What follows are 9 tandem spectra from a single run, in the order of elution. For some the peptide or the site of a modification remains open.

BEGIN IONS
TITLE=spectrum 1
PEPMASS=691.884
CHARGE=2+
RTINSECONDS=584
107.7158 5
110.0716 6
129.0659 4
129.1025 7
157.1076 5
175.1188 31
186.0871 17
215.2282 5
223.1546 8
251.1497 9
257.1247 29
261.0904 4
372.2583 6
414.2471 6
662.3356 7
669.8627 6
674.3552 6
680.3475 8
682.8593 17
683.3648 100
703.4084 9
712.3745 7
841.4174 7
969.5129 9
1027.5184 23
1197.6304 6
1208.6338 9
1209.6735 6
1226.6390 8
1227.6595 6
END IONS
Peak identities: y(1) +R at 175.1188, y(6) at 703.4084, y(8) +HE at 969.5129, y(10) +KE at 1226.6390, b(3) +RKE at 414.2471, b(5) +HE at 680.3475, b(10) at 1208.6338, y(1)-H2O at 157.1076, b(5)-H2O at 662.3356, prec-NH3^2 at 683.3648, imm(H) at 110.0716
Plausible peptides: {"RKEHELQSTVR": 0.90}
Apparently also in the isolation window: GQAVSVEAGDKHGK [z=2] - b(2) at 186.0871, b(3) at 257.1247, y(7) at 712.3745, y(8) at 841.4174, y(10) at 1027.5184

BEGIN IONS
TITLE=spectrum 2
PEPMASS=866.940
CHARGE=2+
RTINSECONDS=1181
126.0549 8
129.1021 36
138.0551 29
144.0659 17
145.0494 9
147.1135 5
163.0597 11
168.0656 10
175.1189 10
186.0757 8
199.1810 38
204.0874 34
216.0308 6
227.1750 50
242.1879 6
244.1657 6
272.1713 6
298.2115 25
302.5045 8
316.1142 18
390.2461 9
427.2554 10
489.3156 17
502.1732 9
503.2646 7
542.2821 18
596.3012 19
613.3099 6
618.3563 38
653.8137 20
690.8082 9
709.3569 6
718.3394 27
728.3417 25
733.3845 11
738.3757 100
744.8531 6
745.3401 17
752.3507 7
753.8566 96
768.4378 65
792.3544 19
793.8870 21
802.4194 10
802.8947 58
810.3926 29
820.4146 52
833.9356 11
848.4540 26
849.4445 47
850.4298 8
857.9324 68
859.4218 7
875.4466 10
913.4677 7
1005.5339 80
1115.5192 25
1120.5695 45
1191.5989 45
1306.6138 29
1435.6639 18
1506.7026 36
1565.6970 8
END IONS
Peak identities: y(1) +K at 147.1135, y(3) +SR at 390.2461, y(4) +V at 489.3156, y(5) +E at 618.3563, y(6) +D at 733.3845, y(7) +S at 820.4146, y(9) +GK at 1005.5339, y(9)^2 at 503.2646, y(10) +D at 1120.5695, y(11) +A at 1191.5989, y(11)^2 at 596.3012, y(12) +D at 1306.6138, y(12)^2 at 653.8137, y(13) +E at 1435.6639, y(13)^2 at 718.3394, y(14) +A at 1506.7026, y(14)^2 at 753.8566, y(15)^2 +L at 810.3926, b(2) +LL at 227.1750, b(3) +A at 298.2115, b(4) +E at 427.2554, b(5) +D at 542.2821, b(6) +A at 613.3099, b(7) +D at 728.3417, b(9) +GK at 913.4677, b(11) +SD at 1115.5192, b(15)^2 at 793.8870, y(1)-H2O at 129.1021, y(14)-H2O^2 at 744.8531, y(14)-NH3^2 at 745.3401, a(2) at 199.1810, prec-H2O^2 at 857.9324, int(AED) at 316.1142
Plausible peptides: {"LLAEDADGKSDEVSRK": 0.99}

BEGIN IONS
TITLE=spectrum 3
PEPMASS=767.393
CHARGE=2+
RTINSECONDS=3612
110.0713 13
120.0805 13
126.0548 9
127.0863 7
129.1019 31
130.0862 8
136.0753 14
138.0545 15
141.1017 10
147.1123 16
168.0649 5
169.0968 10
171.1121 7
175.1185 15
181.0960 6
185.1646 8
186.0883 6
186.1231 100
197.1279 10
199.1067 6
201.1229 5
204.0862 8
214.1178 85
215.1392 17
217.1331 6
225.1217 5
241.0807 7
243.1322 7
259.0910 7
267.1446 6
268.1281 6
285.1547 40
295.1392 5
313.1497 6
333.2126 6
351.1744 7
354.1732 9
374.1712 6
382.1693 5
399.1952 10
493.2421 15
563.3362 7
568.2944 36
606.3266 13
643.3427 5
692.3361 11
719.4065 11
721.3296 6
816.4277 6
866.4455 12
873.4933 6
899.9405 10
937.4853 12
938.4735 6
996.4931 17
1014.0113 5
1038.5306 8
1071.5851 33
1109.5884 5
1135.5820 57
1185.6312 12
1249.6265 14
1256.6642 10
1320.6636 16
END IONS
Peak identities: y(1) +K at 147.1123, y(3) +SV at 333.2126, y(4) +C(+57.02) at 493.2421, y(5) +L at 606.3266, y(6) +I at 719.4065, y(7) +M(+15.99) at 866.4455, y(8) +A at 937.4853, y(9) +T at 1038.5306, y(10) +P at 1135.5820, y(10)^2 at 568.2944, y(11) +N at 1249.6265, y(12) +A at 1320.6636, b(2) +NV at 214.1178, b(3) +A at 285.1547, b(4) +N at 399.1952, y(1)-H2O at 129.1019, y(1)-NH3 at 130.0862, y(10)-CH4SO at 1071.5851, y(11)-CH4SO at 1185.6312, y(12)-CH4SO at 1256.6642, b(3)-H2O at 267.1446, b(3)-NH3 at 268.1281, b(4)-NH3 at 382.1693, a(2) at 186.1231, int(VA) at 171.1121, int(PT-H2O) at 181.0960, int(AN) at 186.0883, int(PT) at 199.1067, int(NPT-H2O) at 295.1392, int(NPT) at 313.1497, int(PTAM(+15.99)IL) at 643.3427
Plausible peptides: {"NVANPTAM(+15.99)ILC(+57.02)SVK": 0.99}

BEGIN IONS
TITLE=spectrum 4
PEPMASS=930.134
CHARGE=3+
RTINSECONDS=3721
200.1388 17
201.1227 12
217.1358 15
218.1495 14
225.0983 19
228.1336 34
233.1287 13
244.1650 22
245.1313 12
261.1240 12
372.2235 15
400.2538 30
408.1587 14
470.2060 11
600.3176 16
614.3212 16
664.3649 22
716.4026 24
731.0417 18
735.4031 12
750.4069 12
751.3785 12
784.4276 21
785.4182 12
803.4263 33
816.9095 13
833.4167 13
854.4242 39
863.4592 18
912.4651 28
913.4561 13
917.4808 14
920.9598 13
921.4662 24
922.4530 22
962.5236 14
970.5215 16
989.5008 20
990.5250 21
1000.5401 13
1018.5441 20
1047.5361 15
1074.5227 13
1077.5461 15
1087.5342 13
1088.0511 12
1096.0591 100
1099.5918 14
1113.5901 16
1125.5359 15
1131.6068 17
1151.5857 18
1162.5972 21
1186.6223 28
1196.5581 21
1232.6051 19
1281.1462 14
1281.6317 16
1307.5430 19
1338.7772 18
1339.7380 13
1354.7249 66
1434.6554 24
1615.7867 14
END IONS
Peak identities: y(2) +AK at 218.1495, y(8) at 917.4808, y(9) +T at 1018.5441, y(10) +L at 1131.6068, y(17)^2 at 990.5250, y(19)^2 +SS at 1077.5461, y(21)^2 +YM(+15.99) at 1232.6051, y(22)^2 +P at 1281.1462, y(22)^3 at 854.4242, b(2) +IN at 228.1336, y(2)-NH3 at 201.1227, y(9)-H2O at 1000.5401, a(2) at 200.1388
Plausible peptides: {"INPYM(+15.99)SSPC(+57.02)HIEVILTEKEDVVAK": 0.90}

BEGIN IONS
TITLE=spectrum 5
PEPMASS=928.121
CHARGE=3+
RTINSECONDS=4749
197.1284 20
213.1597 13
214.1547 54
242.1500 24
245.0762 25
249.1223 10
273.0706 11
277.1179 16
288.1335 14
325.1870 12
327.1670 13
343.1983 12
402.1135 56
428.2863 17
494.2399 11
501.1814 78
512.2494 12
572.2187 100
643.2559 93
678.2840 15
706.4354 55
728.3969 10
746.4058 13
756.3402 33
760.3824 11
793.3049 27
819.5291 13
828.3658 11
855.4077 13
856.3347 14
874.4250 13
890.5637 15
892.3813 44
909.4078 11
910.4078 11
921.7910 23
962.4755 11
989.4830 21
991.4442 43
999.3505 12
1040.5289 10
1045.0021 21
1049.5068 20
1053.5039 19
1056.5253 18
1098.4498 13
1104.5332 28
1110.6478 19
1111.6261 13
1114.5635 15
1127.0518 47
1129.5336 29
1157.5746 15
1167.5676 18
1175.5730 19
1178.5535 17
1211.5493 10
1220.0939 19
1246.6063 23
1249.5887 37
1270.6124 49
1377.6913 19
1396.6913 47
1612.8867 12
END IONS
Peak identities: y(7) at 746.4058, y(9) +SE at 962.4755, y(10) +S at 1049.5068, y(11) +E at 1178.5535, y(12) +A at 1249.5887, y(13) +K at 1377.6913, y(15)^2 +AA at 760.3824, y(19)^2 at 989.4830, y(20)^2 +Q at 1053.5039, y(21)^2 +F at 1127.0518, y(22)^2 +W at 1220.0939, y(23)^2 +T at 1270.6124, b(2) +QI at 242.1500, b(3) +T at 343.1983, y(7)-H2O at 728.3969, y(20)-NH3^2 at 1045.0021, b(3)-H2O at 325.1870, b(4)-NH3 at 512.2494, a(2) at 214.1547, prec-H2O^3 at 921.7910
Plausible peptides: {"QITWFQTELDAAKAESSETNAALEK with an M+1 precursor": 0.90}

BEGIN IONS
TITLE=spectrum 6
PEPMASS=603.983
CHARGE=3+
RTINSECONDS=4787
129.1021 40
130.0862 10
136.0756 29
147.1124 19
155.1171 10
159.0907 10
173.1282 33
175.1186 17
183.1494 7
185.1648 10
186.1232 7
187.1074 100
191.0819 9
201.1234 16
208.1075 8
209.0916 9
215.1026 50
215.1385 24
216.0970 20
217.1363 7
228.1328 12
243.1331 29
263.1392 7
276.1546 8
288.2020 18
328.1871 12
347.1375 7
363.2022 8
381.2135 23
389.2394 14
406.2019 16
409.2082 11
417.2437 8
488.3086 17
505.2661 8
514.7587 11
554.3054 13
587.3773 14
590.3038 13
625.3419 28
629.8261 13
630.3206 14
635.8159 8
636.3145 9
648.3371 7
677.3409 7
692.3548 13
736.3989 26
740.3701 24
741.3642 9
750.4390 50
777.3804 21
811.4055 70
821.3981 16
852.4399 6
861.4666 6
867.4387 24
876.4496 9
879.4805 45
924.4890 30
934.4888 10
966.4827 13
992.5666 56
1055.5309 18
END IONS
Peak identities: y(1) +K at 147.1124, y(5) at 648.3371, y(6) +E at 777.3804, y(7) +V at 876.4496, b(6) at 692.3548, b(7) +E at 821.3981, b(8) +L at 934.4888, y(1)-H2O at 129.1021, y(1)-NH3 at 130.0862, y(5)-H2O at 630.3206
Plausible peptides: {"KTDVTFELVEELQMK": 0.90}
Apparently also in the isolation window: QPSILSQMIADAHEIR [z=3] - y(1) at 175.1186, y(2) at 288.2020, y(3) at 417.2437, y(4) at 554.3054, y(5) at 625.3419, y(6) at 740.3701, y(7) at 811.4055, y(8) at 924.4890, y(9) at 1055.5309

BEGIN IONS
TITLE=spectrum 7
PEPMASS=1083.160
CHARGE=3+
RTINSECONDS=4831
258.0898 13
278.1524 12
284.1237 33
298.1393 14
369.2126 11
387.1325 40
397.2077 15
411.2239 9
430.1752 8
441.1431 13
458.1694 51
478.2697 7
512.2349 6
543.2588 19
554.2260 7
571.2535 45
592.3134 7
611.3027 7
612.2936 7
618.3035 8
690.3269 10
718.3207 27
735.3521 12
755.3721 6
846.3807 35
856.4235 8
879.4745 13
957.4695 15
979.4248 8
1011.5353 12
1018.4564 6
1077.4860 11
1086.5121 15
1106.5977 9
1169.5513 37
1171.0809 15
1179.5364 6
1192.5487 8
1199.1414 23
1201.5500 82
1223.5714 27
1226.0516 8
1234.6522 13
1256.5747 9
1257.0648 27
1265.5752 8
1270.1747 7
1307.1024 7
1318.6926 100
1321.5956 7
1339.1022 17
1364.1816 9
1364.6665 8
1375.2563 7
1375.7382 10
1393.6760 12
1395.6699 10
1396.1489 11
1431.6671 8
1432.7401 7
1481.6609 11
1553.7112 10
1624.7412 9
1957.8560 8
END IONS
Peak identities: y(2) +MK at 278.1524, y(4) +SI at 478.2697, y(5) +N at 592.3134, y(6) +Y at 755.3721, y(7) +T at 856.4235, y(8) +T at 957.4695, y(9) +E at 1086.5121, y(10) +H at 1223.5714, y(10)^2 at 612.2936, y(12) +GI at 1393.6760, y(13) +C(+57.02) at 1553.7112, y(14) +A at 1624.7412, y(17) +GM(+15.99)E at 1957.8560, y(17)^2 at 979.4248, y(21)^2 at 1201.5500, y(22)^2 +Q at 1265.5752, y(23)^2 +F at 1339.1022, b(2) +C(+57.02)P at 258.0898, b(3) +E at 387.1325, b(4) +A at 458.1694, b(5) +L at 571.2535, b(6) +F at 718.3207, b(7) +Q at 846.3807, y(21)-CH4SO^2 at 1169.5513, y(21)-H2O^2 at 1192.5487, y(22)-H2O^2 at 1256.5747, y(22)-NH3^2 at 1257.0648, y(23)-CH4SO^2 at 1307.1024, a(4) at 430.1752, a(5) at 543.2588, a(6) at 690.3269, prec-NH3^3 at 1077.4860, int(PEA) at 298.1393, int(PEAL) at 411.2239
Plausible peptides: {"C(+57.02)PEALFQPSFLGM(+15.99)EAC(+57.02)GIHETTYNSIMK": 0.99}

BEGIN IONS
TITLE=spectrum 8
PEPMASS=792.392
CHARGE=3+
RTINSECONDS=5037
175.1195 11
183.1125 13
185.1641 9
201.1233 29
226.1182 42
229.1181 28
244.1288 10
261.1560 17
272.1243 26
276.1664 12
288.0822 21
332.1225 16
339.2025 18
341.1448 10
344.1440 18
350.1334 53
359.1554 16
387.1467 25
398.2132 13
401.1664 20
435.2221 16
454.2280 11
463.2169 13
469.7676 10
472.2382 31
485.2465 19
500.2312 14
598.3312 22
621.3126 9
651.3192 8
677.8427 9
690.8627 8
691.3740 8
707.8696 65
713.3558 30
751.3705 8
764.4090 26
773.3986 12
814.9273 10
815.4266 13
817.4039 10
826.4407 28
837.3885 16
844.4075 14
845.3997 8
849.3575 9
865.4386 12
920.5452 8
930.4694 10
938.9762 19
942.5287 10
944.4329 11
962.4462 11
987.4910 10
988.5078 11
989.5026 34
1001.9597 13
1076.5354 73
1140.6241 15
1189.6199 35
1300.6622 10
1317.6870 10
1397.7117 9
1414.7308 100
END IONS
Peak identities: -
Plausible peptides: unknown
Some peaks fit a peptide that may have been co-isolated: LDDGVFSDLPQLSYLDLSHNK [z=3] - b(2) at 229.1181, y(2) at 261.1560, b(3) at 344.1440, y(3) at 398.2132, b(4) at 401.1664, y(4) at 485.2465, b(5) at 500.2312, y(5) at 598.3312, y(6) at 713.3558, y(7) at 826.4407, b(8) at 849.3575, b(9) at 962.4462, y(8) at 989.5026, y(9) at 1076.5354, y(10) at 1189.6199, y(11) at 1317.6870, y(12) at 1414.7308

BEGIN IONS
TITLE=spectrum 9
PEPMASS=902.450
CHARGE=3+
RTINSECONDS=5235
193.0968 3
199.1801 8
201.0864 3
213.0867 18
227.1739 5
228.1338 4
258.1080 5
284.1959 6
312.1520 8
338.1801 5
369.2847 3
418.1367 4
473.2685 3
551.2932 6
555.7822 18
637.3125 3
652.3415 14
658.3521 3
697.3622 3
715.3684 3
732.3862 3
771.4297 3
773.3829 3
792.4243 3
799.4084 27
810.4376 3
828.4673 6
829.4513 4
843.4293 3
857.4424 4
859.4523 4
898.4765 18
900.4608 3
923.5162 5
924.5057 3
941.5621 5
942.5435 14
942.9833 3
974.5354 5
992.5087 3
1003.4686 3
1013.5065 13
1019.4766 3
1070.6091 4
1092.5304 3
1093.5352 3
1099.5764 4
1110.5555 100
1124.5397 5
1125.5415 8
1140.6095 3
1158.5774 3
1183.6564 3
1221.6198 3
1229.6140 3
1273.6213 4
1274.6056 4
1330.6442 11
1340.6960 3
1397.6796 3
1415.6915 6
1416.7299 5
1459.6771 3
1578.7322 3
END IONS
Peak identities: y(4) at 473.2685, y(6)^2 +AM at 338.1801, y(10) at 1019.4766, y(4)-H2O^2 at 228.1338, y(25)-H2O^2 at 1221.6198
Plausible peptides: {"NMITGTAQMDGAILVVAATDGAMPQTK": 0.40, "M(+15.99)ESLENPARPPITMYRQGSKLDR": 0.05}
The evidence is split between these peptides.

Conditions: Derived from Nasonia vitripennis. Proteolysis: trypsin. Spectra from Q Exactive HF.